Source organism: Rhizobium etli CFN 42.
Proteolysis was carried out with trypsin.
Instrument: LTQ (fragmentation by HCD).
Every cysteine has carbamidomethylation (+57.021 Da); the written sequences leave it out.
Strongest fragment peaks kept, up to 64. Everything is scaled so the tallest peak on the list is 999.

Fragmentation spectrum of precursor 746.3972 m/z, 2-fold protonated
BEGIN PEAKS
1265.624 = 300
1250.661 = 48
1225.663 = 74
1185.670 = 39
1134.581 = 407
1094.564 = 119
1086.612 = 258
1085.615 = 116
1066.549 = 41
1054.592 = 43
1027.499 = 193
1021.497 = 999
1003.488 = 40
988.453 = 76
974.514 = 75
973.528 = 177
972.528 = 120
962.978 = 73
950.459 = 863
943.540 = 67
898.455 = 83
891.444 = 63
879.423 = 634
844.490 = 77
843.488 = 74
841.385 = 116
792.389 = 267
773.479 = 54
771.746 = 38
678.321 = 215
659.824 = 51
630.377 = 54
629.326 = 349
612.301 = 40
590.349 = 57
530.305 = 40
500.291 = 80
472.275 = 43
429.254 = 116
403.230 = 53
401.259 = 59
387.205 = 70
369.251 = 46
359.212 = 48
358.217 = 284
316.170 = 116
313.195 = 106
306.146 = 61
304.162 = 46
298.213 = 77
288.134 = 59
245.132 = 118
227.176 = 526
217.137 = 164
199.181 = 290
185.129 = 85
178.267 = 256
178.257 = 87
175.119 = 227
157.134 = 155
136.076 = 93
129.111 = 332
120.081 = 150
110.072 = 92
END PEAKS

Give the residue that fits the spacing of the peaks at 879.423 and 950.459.
Spacing 71.036 -> alanine (A), residue mass 71.037.

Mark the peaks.
136.076 → Y immonium
157.134 → internal LA-28
175.119 → y1
185.129 → internal LA
199.181 → a2
217.137 → internal LM-28
227.176 → b2
245.132 → internal LM
304.162 → y2
316.170 → internal MLA
358.217 → b3
387.205 → internal MLAA
403.230 → y3
429.254 → internal LMLA
612.301 → y5-17
629.326 → y5
792.389 → y6
879.423 → y7
950.459 → y8
1003.488 → y9-18
1021.497 → y9
1134.581 → y10
1265.624 → y11

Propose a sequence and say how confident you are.
LLMLAASYPEVER
Confidence in the match: 99%

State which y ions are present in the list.
y1, y2, y3, y5, y6, y7, y8, y9, y10 and y11.

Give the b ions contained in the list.
b2 and b3.

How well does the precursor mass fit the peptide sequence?
The calculated m/z equals 746.3974; accordingly, the error equals -0.3 ppm.